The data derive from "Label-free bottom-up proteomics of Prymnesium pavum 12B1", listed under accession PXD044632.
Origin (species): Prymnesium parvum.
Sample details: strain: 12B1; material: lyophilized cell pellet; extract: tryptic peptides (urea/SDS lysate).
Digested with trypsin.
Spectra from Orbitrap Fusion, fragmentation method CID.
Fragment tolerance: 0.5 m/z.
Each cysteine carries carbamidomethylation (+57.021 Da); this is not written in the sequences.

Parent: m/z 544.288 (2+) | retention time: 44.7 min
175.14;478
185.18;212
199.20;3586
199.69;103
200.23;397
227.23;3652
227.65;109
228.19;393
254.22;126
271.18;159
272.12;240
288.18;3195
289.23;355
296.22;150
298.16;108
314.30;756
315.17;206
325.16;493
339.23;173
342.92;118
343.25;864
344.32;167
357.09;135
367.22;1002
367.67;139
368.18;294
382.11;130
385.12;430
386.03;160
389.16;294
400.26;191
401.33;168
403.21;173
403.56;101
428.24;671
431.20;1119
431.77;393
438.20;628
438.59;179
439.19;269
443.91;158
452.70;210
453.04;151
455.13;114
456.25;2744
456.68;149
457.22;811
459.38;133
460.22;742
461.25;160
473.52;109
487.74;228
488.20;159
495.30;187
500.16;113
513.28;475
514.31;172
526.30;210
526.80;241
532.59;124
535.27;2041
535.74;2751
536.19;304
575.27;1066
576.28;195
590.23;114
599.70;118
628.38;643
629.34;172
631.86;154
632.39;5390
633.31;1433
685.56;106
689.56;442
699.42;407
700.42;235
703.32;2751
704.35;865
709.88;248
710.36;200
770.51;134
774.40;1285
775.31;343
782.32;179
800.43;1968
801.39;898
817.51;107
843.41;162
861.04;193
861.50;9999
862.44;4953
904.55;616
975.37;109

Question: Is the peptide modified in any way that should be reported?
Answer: No modification to report.

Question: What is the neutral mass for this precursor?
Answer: Take the m/z, subtract 1.00728, multiply what remains by 2, and you get 1086.561 Da.

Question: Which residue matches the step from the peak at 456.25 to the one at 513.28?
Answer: Subtraction gives 57.03, which matches the residue mass of glycine (G) (57.02).

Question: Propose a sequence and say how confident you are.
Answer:
- LISAAGDGDIR, confident, 99%

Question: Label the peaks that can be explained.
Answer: y1+ +R (175.14) | y2+ +I (288.18) | y4+ +GD (460.22) | y5+ +D (575.27) | y6+ +G (632.39) | y7+ +A (703.32) | y8+ +A (774.40) | y9+ +S (861.50) | y9++ (431.20) | y10++ +I (487.74) | b2+ +LI (227.23) | b3+ +S (314.30) | b5+ +AA (456.25) | b6+ +G (513.28) | b7+ +D (628.38) | b9+ +GD (800.43) | y7-H2O++ (343.25) | b4-H2O+ (367.22) | b5-H2O+ (438.20) | a2+ (199.20) | prec-H2O++ (535.27) | y4+ 13C (461.25) | b6+ 13C (514.31) | y5+ 13C (576.28) | b7+ 13C (629.34) | y6+ 13C (633.31) | y7+ 13C (704.35) | y8+ 13C (775.31) | b9+ 13C (801.39) | y9+ 13C (862.44)

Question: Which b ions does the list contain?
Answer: b2, b3, b5, b6, b7 and b9.